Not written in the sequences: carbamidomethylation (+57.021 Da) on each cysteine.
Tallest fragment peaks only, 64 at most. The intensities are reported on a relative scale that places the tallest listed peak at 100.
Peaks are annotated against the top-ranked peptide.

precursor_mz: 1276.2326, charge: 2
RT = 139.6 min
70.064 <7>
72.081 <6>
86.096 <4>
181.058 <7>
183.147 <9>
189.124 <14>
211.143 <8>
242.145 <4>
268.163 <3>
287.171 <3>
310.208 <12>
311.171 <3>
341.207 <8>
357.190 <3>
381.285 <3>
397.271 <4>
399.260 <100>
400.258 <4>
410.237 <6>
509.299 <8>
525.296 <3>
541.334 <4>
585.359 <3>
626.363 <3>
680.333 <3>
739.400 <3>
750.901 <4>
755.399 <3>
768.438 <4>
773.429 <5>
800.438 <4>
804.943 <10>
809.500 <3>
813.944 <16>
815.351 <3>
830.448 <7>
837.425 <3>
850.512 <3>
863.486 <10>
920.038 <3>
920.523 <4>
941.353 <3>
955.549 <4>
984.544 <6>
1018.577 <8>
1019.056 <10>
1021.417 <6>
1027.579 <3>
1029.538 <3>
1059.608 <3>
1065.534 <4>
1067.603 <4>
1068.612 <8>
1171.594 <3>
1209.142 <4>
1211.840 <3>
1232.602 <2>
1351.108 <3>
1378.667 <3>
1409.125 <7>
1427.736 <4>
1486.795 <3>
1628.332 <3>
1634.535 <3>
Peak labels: 399.260 [y4+] | 189.124 [y2+] | 70.064 [imm(P)] | 830.448 [b8+] | 72.081 [imm(V)] | 984.544 [b10+] | 773.429 [b7+] | 86.096 [imm(L/I)] | 626.363 [b6+] | 268.163 [internal PGL] | 585.359 [y6+]
Sequence: WGVLLGFGPGLTVETVVLQSVPIVA (high)
Molecular formula: C122H195N27O32; Calculated mass: 2550.4461 Da; Share of listed intensity explained: 38%; Cleavages seen: 7 of 24; Measured neutral mass: 2550.451 Da

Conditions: Taxonomy: Morus alba. Sample conditions: material: suspension culture cells; extract: total protein, phenol extraction, tryptic digest; time: 72 h. Peptides were generated by digestion with trypsin. Note that the data were acquired on 6550 iFunnel Q-TOF LC/MS with CID fragmentation.